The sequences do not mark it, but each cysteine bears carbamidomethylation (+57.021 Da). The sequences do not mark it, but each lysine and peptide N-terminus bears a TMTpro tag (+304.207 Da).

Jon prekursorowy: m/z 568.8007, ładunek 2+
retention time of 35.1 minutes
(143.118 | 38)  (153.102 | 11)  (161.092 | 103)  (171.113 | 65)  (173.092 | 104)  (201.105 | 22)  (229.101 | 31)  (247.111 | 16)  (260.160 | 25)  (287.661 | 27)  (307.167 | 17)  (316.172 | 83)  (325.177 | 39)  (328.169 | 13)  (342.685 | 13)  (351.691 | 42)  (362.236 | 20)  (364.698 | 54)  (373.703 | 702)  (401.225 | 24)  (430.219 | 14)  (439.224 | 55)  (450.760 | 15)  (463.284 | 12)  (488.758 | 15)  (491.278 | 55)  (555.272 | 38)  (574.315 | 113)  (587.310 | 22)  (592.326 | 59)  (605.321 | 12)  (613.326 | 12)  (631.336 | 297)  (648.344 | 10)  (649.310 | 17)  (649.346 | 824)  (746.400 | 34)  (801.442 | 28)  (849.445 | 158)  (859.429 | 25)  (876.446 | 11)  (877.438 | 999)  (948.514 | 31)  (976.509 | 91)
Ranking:
  GETGPMVAA: 0.99
PTMs: only the fixed ones
Monoisotopic mass: 1135.5868 Da
Mass error: +0.0 ppm
Taxon: Mus musculus
Cleavage: one end was not made by the enzyme
Order taken from the database: none
Annotation:
y2: 161.092
y3: 260.160
b1: 362.236
b2: 491.278
b3: 592.326
b4: 649.346
b5: 746.400
b6: 877.438
b7: 976.509
b3-H2O: 574.315
b4-H2O: 631.336
b6-H2O: 859.429
a2: 463.284
a6: 849.445
a7: 948.514
internal VA-CO: 143.118
internal VA: 171.113
internal PM-CO: 201.105
internal PM: 229.101
internal PMV: 328.169

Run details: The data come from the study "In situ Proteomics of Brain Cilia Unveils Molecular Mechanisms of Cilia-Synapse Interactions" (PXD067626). The sample originates from Mus musculus. Conditions of this sample: extract: streptavidin-enriched biotinylated proteins; fraction: fraction 2. Proteins were digested with trypsin. Ion dissociation was performed by HCD.